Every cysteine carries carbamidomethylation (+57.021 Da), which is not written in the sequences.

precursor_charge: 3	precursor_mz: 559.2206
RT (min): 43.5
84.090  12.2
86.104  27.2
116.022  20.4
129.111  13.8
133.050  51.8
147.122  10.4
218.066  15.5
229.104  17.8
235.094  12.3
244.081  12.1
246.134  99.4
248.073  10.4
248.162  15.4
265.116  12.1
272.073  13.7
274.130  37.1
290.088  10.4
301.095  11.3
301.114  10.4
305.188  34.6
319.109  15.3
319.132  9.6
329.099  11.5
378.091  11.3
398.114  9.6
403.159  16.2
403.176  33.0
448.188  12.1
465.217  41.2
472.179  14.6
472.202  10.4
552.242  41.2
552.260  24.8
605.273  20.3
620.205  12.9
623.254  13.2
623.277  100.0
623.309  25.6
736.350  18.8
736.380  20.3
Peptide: CIECGCCIASCGTK - 99%
Modified residues: only the fixed ones | Precursor error: +6.4 ppm | Explained intensity: 32% | Bond coverage: 7 of 13 | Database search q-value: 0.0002 | Species: Helicobacter pylori | Residues whose order the peaks leave open: C1-E3, C4-G5, C11-G12, T13-K14
Ions assigned:
m/z 248.162: y2
m/z 378.091: CGC internal
m/z 403.159: b3
m/z 448.188: y4-NH3
m/z 465.217: y4
m/z 552.242: y5
m/z 605.273: y6-H2O
m/z 620.205: b5
m/z 623.277: y6
m/z 736.380: y7

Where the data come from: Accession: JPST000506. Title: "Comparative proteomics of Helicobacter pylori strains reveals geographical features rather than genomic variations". Experimental condition: organism: Helicobacter pylori. Digestion protease: trypsin.